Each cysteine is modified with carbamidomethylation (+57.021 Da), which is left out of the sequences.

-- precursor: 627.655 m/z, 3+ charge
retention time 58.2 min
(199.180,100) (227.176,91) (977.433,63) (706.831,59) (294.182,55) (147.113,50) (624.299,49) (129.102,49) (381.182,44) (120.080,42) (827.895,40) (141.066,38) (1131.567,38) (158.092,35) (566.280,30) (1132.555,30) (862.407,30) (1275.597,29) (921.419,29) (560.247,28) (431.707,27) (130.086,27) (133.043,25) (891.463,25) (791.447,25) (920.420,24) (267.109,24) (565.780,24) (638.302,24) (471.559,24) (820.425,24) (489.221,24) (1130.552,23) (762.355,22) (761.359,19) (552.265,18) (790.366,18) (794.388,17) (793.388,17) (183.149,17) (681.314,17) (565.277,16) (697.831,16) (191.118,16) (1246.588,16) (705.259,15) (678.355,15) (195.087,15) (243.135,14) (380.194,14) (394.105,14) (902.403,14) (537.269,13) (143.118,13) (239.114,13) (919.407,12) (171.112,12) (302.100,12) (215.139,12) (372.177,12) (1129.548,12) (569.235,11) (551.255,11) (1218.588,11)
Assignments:
y1 147.113
y2 294.182
y4 537.269
y5 624.299
y6 761.359
y6²⁺ 381.182
y7 862.407
y7²⁺ 431.707
y8 977.433
y8²⁺ 489.221
y12 1275.597
y12²⁺ 638.302
y13²⁺ 706.831
y15²⁺ 827.895
y15³⁺ 552.265
b2 227.176
b8 791.447
b15²⁺ 794.388
y1-H2O 129.102
y1-NH3 130.086
y6-H2O²⁺ 372.177
y13-H2O²⁺ 697.831
y14-H2O²⁺ 762.355
a2 199.180
internal-GI-CO 143.118
internal-GI 171.112
internal-HG 195.087
internal-LE-CO 215.139
internal-TH 239.114
internal-LE 243.135
internal-EH 267.109
internal-LEH 380.194
immonium F 120.080
Assignment: ILLEHGAGIN[Deamidated]THSNEFK
Assignment confidence: 0.99
Lower-ranked matches: none in contention
PTMs: deamidation on N10
Monoisotopic mass: 1879.9428 Da
Intensity explained: 62%
Source protein: Ankyrin repeat domain-containing protein 17 isoform X1 (LOC113496677, A0A7E5VUF2)
Measured neutral mass: 1879.943 Da
Order not fixed by the main ion series: L3-E4, G6-G8, N14-E15

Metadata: Sample: Trichoplusia ni. Conditions of this sample: strain: High Five cells; material: purified recombinant human UBR4/KCMF1/CALM1 complex with copurified insect proteins; extract: HisTrap affinity and size-exclusion purification. The digesting enzyme was trypsin. Fragment spectra were generated by HCD and measured on Orbitrap Exploris 480.